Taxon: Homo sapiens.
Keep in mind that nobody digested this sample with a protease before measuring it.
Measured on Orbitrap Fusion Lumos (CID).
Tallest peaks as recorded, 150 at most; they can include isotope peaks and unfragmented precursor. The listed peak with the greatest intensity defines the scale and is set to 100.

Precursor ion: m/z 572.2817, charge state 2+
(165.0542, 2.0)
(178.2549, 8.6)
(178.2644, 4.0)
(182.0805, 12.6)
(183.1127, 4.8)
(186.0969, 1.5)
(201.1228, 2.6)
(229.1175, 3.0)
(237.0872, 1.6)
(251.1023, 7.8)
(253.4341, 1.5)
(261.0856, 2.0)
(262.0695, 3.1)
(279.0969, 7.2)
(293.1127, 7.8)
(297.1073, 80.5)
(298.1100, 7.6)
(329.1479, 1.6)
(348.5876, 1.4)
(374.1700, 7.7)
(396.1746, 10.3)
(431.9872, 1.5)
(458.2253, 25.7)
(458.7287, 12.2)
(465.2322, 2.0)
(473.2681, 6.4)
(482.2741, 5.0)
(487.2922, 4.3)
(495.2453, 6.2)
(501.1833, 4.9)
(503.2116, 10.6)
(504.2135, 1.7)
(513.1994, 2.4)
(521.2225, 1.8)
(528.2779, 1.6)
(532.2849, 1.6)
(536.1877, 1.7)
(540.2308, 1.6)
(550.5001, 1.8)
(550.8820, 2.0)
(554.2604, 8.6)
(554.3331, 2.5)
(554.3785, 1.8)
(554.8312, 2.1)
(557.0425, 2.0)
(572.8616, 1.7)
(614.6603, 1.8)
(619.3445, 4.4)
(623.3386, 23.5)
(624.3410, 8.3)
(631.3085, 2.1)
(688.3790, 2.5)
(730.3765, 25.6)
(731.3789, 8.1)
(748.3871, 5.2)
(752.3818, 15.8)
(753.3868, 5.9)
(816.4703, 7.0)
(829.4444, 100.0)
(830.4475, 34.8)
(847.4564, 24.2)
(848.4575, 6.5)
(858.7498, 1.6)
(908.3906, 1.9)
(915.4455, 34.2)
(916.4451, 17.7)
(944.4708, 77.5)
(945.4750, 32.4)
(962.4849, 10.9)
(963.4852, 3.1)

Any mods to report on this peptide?
No, nothing to report.

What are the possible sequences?
1. EVYEKVVDY [very strong]

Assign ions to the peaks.
182.0805 y1+; 201.1228 a2+; 229.1175 b2+; 279.0969 y2-H2O+; 293.1127 int YE; 297.1073 y2+; 298.1100 y2+ isotope; 374.1700 b3-H2O+; 396.1746 y3+; 458.2253 y7++; 458.7287 y7++ isotope; 495.2453 y4+; 503.2116 b4-H2O+; 504.2135 b4-H2O+ isotope; 521.2225 b4+; 623.3386 y5+; 624.3410 y5+ isotope; 631.3085 b5-H2O+; 730.3765 b6-H2O+; 731.3789 b6-H2O+ isotope; 748.3871 b6+; 752.3818 y6+; 753.3868 y6+ isotope; 829.4444 b7-H2O+; 830.4475 b7-H2O+ isotope; 847.4564 b7+; 848.4575 b7+ isotope; 915.4455 y7+; 916.4451 y7+ isotope; 944.4708 b8-H2O+; 945.4750 b8-H2O+ isotope; 962.4849 b8+; 963.4852 b8+ isotope

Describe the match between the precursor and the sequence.
Error in ppm: -0.6 (calculated m/z 572.2821).